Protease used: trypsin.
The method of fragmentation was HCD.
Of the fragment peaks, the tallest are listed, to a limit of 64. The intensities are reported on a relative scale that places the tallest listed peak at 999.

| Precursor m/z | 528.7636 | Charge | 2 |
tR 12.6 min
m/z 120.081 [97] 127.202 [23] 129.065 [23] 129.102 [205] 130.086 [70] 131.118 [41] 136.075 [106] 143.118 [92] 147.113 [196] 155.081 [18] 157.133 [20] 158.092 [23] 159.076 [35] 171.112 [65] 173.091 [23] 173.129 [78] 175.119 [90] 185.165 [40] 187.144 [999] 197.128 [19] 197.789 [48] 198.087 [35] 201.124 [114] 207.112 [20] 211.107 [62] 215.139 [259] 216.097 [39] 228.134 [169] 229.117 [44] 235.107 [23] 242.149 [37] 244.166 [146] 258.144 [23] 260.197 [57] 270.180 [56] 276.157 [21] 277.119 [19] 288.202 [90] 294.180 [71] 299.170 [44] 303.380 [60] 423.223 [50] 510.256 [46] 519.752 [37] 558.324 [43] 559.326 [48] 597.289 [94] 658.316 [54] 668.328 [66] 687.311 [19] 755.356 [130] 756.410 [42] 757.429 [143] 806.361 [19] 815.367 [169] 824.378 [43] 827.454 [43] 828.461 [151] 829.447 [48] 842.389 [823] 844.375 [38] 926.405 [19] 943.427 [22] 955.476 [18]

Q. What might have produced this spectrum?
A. TLSSASSFEK - very high

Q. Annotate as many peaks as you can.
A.
  120.08 F immonium
  129.10 y1-H2O
  130.09 y1-NH3
  147.11 y1
  159.08 int. SA
  173.13 int. LS-CO
  187.14 a2
  197.13 b2-H2O
  201.12 int. LS
  207.11 int. SF-CO
  215.14 b2
  235.11 int. SF
  258.14 y2-H2O
  276.16 y2
  277.12 int. FE
  423.22 y3
  510.26 y4
  519.75 prec-H2O^2
  597.29 y5
  668.33 y6
  755.36 y7
  824.38 y8-H2O
  842.39 y8
  955.48 y9

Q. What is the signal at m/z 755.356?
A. That's y7 at m/z 755.356, in other words the last 7 residues (SASSFEK), charge 1+.

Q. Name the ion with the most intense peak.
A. The annotation at m/z 187.144 is a2, which stands for the first 2 residues (TL), charge 1+, minus CO.

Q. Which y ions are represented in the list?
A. y1, y2, y3, y4, y5, y6, y7, y8 and y9.